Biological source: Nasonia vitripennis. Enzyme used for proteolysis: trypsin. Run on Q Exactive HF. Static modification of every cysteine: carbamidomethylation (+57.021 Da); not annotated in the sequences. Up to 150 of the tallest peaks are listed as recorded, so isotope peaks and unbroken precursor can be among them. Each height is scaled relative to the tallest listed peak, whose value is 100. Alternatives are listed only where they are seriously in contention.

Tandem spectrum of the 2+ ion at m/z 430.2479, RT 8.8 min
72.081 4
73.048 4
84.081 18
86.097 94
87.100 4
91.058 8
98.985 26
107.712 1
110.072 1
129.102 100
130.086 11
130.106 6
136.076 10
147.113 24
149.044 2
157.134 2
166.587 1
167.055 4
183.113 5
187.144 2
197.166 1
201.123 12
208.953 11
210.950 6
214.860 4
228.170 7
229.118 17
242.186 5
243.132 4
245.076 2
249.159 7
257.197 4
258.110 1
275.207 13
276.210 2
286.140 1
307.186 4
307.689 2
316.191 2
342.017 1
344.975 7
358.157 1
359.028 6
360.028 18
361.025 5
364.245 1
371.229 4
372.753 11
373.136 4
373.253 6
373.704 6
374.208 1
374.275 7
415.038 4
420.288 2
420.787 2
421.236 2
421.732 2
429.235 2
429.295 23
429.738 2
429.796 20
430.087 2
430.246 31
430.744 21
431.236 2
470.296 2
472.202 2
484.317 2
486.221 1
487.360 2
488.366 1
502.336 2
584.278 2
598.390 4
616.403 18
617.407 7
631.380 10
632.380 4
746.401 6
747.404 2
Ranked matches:
#1 LDEQVKK (99%)
Formula: C37H66N10O13; Calculated mass: 858.4811 Da; Mass error: +0.2 ppm; Matched intensity: 61%
Interpreted peaks: y1 (147.113), y2 (275.207), y3 (374.275), y4 (502.336), y5 (631.380), y5(2+) (316.191), y6 (746.401), y6(2+) (373.704), b2 (229.118), b3 (358.157), b4 (486.221), y1-H2O (129.102), y1-NH3 (130.086), y2-H2O (257.197), y5-H2O(2+) (307.186), a2 (201.123), p-H2O(2+) (421.236), p-NH3(2+) (421.732), p(2+) (430.246), internal DEQ (373.136), internal DEQV (472.202), V immonium (72.081), K-NH3 immonium (84.081), L/I immonium (86.097), L/I immonium M+1 (87.100), y1-H2O M+1 (130.106), y2 M+1 (276.210), y5-H2O(2+) M+1 (307.689), y6(2+) M+1 (374.208), p(2+) M+1 (430.744), y5 M+1 (632.380), y6 M+1 (747.404)